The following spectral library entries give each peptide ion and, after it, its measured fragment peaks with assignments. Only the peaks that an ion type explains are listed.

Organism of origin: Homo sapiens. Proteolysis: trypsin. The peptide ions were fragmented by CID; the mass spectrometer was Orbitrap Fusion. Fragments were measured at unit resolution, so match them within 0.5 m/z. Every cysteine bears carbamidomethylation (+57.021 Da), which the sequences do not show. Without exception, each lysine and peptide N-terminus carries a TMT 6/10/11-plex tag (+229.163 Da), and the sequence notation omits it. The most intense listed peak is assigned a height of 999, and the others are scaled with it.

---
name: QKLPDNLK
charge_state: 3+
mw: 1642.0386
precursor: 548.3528
x: [330.31, 358.51, 376.40, 408.51, 415.08, 489.51, 520.98, 542.64, 578.08, 603.46, 604.55, 643.58, 718.37, 815.36, 816.52, 828.61]
y: [22, 237, 133, 27, 334, 45, 999, 102, 108, 397, 60, 175, 30, 205, 45, 35]
ion: ["a1", "b2^2 or b1", "y1", "y5^2", "b3^2", "y2", "b5^2", "p-18^3", "b6^2", "y3", "y3 13C", "y7^2", "y4", "y5", "y5 13C", "b3"]
Chance of being right: 0.98

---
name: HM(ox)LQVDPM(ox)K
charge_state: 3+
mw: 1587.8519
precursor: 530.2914
x: [310.76, 368.30, 376.33, 378.37, 427.83, 481.93, 485.40, 514.30, 523.23, 607.43, 620.35, 621.39, 627.17, 735.25, 755.23, 834.31, 854.30, 969.22, 970.37]
y: [723, 149, 129, 309, 175, 97, 999, 99, 48, 55, 436, 80, 44, 105, 45, 41, 71, 162, 53]
ion: ["y3^2", "y4^2", "y1", "b4^2", "b5^2", "y6^2", "b6^2", "b2", "y2", "b8^2", "y3", "y3 13C", "b3", "y4", "b4", "y5", "b5", "b6", "b6 13C"]
Chance of being right: 0.99

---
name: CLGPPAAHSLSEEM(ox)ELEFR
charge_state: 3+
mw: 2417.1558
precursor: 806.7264
x: [322.26, 517.56, 547.19, 552.02, 560.47, 608.81, 617.60, 661.06, 725.29, 762.26, 825.27, 863.64, 896.30, 927.89, 984.40, 1048.94, 1122.61, 1385.56, 1386.50]
y: [239, 798, 331, 747, 818, 405, 446, 433, 189, 421, 242, 198, 999, 279, 288, 466, 496, 359, 251]
ion: ["y2", "b8^2", "y4-17", "b9-18^2", "b3 or b9^2", "b10-18^2 or b10-17^2", "b10^2", "b11^2", "b12^2", "y12^2", "b6", "b14^2", "b7", "b15^2", "b16^2", "b17^2", "b18^2", "y11", "y11 13C"]
Chance of being right: 0.99